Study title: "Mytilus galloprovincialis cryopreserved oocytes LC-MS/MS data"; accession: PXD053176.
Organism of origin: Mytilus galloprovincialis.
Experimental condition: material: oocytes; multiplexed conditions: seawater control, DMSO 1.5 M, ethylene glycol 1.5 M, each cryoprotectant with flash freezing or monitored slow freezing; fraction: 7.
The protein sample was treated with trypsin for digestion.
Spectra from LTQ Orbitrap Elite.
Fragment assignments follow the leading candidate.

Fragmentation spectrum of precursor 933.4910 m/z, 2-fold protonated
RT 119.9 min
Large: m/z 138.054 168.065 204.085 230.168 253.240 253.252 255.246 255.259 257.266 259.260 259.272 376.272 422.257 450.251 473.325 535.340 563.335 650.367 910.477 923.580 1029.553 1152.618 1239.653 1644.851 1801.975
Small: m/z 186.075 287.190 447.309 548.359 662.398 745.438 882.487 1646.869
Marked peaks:
y1+	376.272
y2+	447.309
y3+	548.359
y4+	662.398
b1+	287.190
b2+	450.251
b3+	563.335
b4+	650.367
b6+	910.477
y5-CH4SO+	745.438
y8-CH4SO+	1152.618
y9-CH4SO+	1239.653
a2+	422.257
a3+	535.340
a6+	882.487
cleaved tag	230.168
Assignment: (tmt)-GYISPYFM(ox)NTAK(tmt)
Reliability: 99%
Modifications: a TMT 6/10/11-plex tag on the N-terminus, oxidation on M8 and a TMT 6/10/11-plex tag on K12; Precursor error: -6.7 ppm; Bond coverage: 9 of 11; Order taken from the database: P5-Y6, F7-M8